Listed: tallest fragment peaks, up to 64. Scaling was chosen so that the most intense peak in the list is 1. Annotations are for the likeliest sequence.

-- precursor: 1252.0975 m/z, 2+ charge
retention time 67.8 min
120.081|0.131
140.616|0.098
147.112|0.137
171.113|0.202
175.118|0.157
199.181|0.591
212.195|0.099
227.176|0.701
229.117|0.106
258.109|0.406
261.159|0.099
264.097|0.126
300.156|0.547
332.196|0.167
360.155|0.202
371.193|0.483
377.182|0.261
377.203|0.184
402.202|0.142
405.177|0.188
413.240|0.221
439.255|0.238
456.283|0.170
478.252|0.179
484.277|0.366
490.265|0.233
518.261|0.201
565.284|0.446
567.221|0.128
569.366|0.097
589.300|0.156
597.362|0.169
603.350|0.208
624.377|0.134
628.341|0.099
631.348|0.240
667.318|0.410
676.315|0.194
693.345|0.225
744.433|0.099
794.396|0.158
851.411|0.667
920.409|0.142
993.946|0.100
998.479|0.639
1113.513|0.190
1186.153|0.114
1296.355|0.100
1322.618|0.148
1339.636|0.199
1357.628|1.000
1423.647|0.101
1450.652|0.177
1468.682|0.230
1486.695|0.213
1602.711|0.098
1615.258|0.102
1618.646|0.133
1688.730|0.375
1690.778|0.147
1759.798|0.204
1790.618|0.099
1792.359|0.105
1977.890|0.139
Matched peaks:
- 147.112: y1+
- 377.203: y3+
- 478.252: y4+
- 565.284: y5+
- 693.345: y6+
- 794.396: y7+
- 851.411: y8+
- 998.479: y9+
- 1113.513: y10+
- 1357.628: y12+
- 1486.695: y13+
- 1688.730: y15+
- 1759.798: y16+
- 1977.890: y18+
- 227.176: b2+
- 597.362: b6+
- 744.433: b7+
- 676.315: y6-NH3+
- 1339.636: y12-H2O+
- 1468.682: y13-H2O+
- 199.181: a2+
- 569.366: a6+
- 171.113: internal LG
- 258.109: internal GEA
- 300.156: internal LGE
- 360.155: internal PFD
- 371.193: internal LGEA
- 377.182: internal AFAS
- 405.177: internal GEAF
- 413.240: internal ILGE
- 120.081: imm(F)
Call: LILGEAFASDEPFDFGTQSTTEK - 0.99
Monoisotopic mass: 2502.1802 Da
Backbone bonds with an ion: 16 of 22
Species: Homo sapiens

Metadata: Sample organism: Homo sapiens. The sample: clinical group: histologically normal; time: adult; material: monocytes; extract: basic reversed-phase peptide fractionation; method: basic reversed-phase fractionation, LTQ Orbitrap Elite; fraction: 23. MS/MS fragmentation: HCD.